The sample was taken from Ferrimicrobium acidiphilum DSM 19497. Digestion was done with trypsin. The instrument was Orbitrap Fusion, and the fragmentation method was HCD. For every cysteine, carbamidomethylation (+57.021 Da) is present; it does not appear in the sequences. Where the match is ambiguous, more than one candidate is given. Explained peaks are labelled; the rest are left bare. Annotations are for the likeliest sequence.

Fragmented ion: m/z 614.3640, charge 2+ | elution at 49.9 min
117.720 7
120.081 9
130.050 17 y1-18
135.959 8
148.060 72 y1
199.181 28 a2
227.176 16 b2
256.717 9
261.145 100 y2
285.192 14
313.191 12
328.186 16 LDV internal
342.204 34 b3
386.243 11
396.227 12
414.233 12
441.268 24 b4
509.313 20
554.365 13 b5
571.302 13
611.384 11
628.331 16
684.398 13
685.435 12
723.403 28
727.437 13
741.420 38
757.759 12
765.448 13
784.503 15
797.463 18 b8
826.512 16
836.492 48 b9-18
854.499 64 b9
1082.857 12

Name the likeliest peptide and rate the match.
LLDVLTAAGIIE
Probability: 99%
Other candidates: nothing close

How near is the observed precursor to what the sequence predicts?
m/z (calc) = 614.3634; error = +1.0 ppm.

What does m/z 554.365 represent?
That's b5 at m/z 554.365, in other words the first 5 residues (LLDVL), charge 1+.